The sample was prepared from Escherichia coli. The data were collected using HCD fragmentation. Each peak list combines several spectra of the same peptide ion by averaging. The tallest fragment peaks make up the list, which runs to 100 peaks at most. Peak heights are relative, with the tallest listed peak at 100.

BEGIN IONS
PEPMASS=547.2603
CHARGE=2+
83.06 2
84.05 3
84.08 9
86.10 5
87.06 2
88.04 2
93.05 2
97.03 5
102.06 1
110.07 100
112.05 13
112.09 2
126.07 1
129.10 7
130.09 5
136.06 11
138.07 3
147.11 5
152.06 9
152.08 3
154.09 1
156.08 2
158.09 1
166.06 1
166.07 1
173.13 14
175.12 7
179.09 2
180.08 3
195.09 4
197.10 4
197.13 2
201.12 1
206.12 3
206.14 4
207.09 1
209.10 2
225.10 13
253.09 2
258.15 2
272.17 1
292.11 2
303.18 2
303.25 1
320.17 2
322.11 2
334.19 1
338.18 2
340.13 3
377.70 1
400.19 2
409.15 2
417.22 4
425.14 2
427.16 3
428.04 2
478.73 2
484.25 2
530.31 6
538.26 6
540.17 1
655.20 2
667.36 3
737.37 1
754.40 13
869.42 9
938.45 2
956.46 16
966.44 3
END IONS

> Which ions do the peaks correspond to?
- 175.12: y1
- 303.18: y2
- 417.22: y3
- 530.31: y4
- 667.36: y5
- 334.19: y5++
- 754.40: y6
- 377.70: y6++
- 869.42: y7
- 956.46: y8
- 478.73: y8++
- 225.10: b2
- 340.13: b3
- 427.16: b4
- 158.09: y1-NH3
- 400.19: y3-NH3
- 737.37: y6-NH3
- 938.45: y8-H2O
- 207.09: b2-H2O
- 322.11: b3-H2O
- 409.15: b4-H2O
- 197.10: a2
- 538.26: p-H2O++
- 320.17: SHL-H2O internal
- 338.18: SHL internal
- 84.05: imm. Q-NH3
- 86.10: imm. L/I
- 87.06: imm. N
- 88.04: imm. D
- 110.07: imm. H
- 112.09: imm. R-NH3

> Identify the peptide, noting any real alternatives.
HSDSHLNQR
Est. probability: 0.99

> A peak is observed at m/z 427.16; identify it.
Ion: b4. m/z: 427.16. Corresponds to the first 4 residues (HSDS), charge 1+.

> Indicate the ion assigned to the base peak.
Peak m/z 110.07 -> imm. H: the immonium ion of histidine.